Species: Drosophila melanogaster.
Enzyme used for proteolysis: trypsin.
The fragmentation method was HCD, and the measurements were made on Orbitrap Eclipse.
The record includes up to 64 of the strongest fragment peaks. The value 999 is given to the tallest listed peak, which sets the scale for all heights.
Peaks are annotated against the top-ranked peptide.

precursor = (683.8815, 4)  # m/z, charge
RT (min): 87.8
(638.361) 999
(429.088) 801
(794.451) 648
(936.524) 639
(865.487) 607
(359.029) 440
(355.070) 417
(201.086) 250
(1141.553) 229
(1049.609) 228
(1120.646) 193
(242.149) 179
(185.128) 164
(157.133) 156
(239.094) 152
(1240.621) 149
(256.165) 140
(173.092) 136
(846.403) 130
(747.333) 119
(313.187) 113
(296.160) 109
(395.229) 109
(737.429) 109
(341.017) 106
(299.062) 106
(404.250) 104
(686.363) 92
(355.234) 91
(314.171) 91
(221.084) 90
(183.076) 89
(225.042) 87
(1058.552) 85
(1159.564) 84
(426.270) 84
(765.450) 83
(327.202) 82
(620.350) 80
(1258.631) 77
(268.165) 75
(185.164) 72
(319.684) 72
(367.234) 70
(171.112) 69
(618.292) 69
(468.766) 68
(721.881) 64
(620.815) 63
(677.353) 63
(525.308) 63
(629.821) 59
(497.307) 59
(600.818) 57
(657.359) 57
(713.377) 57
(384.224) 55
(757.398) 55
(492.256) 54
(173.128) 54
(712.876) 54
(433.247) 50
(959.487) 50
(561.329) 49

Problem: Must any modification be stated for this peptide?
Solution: Yes, carbamidomethylation on C8.

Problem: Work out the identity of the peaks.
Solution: 404.250: y4, 638.361: y6 +PH, 319.684: y6^2+, 737.429: y7 +V, 794.451: y8 +G, 865.487: y9 +A, 433.247: y9^2+, 936.524: y10 +A, 468.766: y10^2+, 1049.609: y11 +L, 525.308: y11^2+, 1120.646: y12 +A, 201.086: b2 +EA, 314.171: b3 +I, 1159.564: b10, 1258.631: b11 +V, 629.821: b11^2+, 686.363: b12^2+ +L, 721.881: b13^2+ +A, 757.398: b14^2+ +A, 620.350: y6-H2O, 183.076: b2-H2O, 296.160: b3-H2O, 395.229: b4-H2O, 765.450: b7-H2O, 1141.553: b10-H2O, 1240.621: b11-H2O, 620.815: b11-H2O^2+, 677.353: b12-H2O^2+, 712.876: b13-H2O^2+, 173.092: a2, 157.133: internal AI-CO, 171.112: internal AV, 185.128: internal AI, 242.149: internal AAV, 256.165: internal LAA, 313.187: internal AAVA, 327.202: internal ALAA, 355.234: internal VLAA, 492.256: internal PHSGL, 713.377: b13-H2O^2+ isotope

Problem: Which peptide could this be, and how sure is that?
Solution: EAIVEKIC(+57.02)TDVLAAVALAAGVPHSGLK (prob. 0.99)

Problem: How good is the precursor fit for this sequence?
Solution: m/z (calc) = 683.8808; error = +1.0 ppm.

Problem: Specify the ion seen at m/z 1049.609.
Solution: Peak at m/z 1049.609, assigned y11: the last 11 residues (LAAGVPHSGLK), charge 1+.

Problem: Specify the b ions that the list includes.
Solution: b2, b3, b10, b11, b12, b13 and b14.

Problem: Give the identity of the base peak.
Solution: The peak at m/z 638.361 is assigned to y6, which represents the last 6 residues (PHSGLK), charge 1+.